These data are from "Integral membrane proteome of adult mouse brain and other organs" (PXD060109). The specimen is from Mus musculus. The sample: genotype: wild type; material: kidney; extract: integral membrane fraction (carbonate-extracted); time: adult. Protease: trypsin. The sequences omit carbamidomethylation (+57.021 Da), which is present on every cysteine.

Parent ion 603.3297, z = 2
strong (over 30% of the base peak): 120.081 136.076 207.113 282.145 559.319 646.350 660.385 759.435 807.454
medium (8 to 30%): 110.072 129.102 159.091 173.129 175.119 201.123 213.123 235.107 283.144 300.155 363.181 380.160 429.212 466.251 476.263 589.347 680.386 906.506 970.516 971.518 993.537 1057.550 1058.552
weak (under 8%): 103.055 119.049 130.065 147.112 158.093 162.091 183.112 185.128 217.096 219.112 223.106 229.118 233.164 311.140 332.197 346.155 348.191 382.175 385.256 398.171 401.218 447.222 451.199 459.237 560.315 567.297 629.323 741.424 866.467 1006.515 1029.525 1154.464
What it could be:
* (+27.99)-ALSFLSPSLSR: 85%
Mods: formylation on the N-terminus
Molecular formula: C54H88N14O17
Bond coverage: 6 of 10
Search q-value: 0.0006
Source protein: Cytochrome P450 4B1 (Cyp4b1, Q64462)
Location: 2-12
Organism: Mus musculus
Assigned peaks: 175.119 (y1); 559.319 (y5); 646.350 (y6); 759.435 (y7); 906.506 (y8); 993.537 (y9); 213.123 (b2); 300.155 (b3); 447.222 (b4); 158.093 (y1-NH3); 741.424 (y7-H2O); 282.145 (b3-H2O); 429.212 (b4-H2O); 629.323 (b6-H2O); 185.128 (a2); 173.129 (internal-LS-CO); 183.112 (internal-LS-H2O); 201.123 (internal-LS); 207.113 (internal-SF-CO); 217.096 (internal-SF-H2O); 235.107 (internal-SF); 348.191 (internal-LSF); 120.081 (Imm-F)